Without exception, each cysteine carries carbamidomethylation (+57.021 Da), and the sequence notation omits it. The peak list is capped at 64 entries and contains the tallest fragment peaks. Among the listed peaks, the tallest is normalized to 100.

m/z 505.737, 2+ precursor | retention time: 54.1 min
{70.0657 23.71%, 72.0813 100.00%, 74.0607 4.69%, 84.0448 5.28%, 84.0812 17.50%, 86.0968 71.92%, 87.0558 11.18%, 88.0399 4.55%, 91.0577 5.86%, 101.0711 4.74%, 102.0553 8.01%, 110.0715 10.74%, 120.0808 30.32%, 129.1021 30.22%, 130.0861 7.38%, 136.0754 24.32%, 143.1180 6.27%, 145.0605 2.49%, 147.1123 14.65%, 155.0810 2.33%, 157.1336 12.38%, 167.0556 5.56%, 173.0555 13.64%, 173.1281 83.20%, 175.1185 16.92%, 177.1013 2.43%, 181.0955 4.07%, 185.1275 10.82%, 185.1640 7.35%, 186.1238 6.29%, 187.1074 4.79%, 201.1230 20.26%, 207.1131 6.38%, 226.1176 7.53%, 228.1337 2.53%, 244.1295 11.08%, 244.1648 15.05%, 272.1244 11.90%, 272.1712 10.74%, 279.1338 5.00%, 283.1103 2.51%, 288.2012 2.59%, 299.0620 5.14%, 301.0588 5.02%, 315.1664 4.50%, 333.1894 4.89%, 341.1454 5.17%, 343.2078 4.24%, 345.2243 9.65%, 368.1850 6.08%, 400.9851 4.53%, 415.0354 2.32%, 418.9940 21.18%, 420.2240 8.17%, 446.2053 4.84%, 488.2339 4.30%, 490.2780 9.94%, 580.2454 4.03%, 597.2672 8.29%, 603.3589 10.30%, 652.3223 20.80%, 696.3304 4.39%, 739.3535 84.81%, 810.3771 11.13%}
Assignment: DGVSFCGLR 0.90
PTMs: only the fixed ones
Formula: C42H67N13O14S
Calculated mass: 1009.4651 Da
Bond coverage: 6 of 8
Organism: Nasonia vitripennis
Order not shown by the fragments: D1-G2, F5-C6
Fragment matches: Imm-V at 72.0813, Imm-L/I at 86.0968, a1 at 88.0399, Imm-F at 120.0808, a2 at 145.0605, b2 at 173.0555, y1 at 175.1185, int. VS at 187.1074, a3 at 244.1295, b3 at 272.1244, y2 at 288.2012, b4-H2O at 341.1454, y3 at 345.2243, y5 at 652.3223, y6 at 739.3535

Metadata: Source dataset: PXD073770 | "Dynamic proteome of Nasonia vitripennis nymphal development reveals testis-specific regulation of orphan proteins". Taxon: Nasonia vitripennis. Protease used: trypsin. Tandem mass spectra were obtained on Q Exactive HF.